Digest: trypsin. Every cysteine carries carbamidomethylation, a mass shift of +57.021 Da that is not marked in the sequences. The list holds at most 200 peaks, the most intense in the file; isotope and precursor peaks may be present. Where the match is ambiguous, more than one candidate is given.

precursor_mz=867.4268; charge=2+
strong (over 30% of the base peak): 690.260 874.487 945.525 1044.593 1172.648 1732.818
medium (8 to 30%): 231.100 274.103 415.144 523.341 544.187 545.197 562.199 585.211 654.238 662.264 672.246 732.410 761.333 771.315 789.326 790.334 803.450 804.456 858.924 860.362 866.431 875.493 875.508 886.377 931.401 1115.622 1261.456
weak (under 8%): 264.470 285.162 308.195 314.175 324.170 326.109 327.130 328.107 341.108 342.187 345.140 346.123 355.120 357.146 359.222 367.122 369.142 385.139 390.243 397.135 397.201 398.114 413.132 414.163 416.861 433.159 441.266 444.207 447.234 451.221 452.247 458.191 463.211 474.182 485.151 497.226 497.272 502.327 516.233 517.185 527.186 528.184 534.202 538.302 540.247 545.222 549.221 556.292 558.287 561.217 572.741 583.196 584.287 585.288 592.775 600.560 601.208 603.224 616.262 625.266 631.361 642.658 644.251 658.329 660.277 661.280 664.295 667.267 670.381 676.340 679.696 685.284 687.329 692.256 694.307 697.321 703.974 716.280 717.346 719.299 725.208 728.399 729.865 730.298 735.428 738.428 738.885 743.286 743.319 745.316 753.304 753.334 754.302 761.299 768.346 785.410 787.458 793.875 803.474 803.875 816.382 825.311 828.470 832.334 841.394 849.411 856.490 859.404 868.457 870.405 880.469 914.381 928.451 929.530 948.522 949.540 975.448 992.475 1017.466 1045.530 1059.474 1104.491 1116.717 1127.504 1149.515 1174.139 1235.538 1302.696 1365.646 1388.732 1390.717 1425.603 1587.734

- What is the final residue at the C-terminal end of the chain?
  It is lysine (K).

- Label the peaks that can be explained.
  274.103 int SEG; 345.140 int SEGA; 346.123 b3; 415.144 b4-H2O; 433.159 b4; 502.327 y4; 534.202 a5; 544.187 b5-H2O; 562.199 b5; 601.208 b6-H2O; 631.361 y5; 662.264 a7; 672.246 b7-H2O; 690.260 b7; 732.410 y6; 761.333 a8; 771.315 b8-H2O; 789.326 b8; 790.334 b8 isotope; 803.450 y7; 804.456 y7 isotope; 858.924 parent-NH3(2+); 860.362 b9; 874.487 y8; 875.493 y8 isotope; 931.401 b10; 945.525 y9; 1044.593 y10; 1115.622 y11; 1172.648 y12; 1388.732 y14; 1587.734 b16

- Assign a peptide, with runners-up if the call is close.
  SEESEGAVAAATELIEK (very high)
Likely co-fragmented peptide: MPLQNPDDEFVWNK/2 at m/z 866.90, with 342.187 b3; 447.234 y3; 584.287 b5; 1149.515 y9